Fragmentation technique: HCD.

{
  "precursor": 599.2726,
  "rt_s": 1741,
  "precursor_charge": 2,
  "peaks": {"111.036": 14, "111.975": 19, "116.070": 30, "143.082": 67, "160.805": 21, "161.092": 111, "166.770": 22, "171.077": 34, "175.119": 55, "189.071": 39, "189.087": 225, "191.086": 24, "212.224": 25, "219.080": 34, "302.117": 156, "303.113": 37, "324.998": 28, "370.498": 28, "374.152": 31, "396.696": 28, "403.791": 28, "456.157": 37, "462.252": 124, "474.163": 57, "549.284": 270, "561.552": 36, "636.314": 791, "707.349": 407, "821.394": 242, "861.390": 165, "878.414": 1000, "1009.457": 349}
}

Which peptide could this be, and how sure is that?
TSMGNASSGMVR
How sure: confident

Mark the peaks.
161.092: a2
171.077: b2-H2O
175.119: y1
189.071: int. MG
189.087: b2
191.086: int. SM-CO
219.080: int. SM
302.117: b3-H2O
303.113: int. MGN
374.152: int. MGNA
462.252: y4
474.163: b5-NH3
549.284: y5
636.314: y6
707.349: y7
821.394: y8
861.390: y9-NH3
878.414: y9
1009.457: y10

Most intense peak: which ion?
The ion y9 accounts for m/z 878.414: the last 9 residues (GNASSGMVR), charge 1+.

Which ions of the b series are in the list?
b2.

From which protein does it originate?
E3 ubiquitin-protein ligase RNF113A (RNF113A, O15541), residues 168 to 179.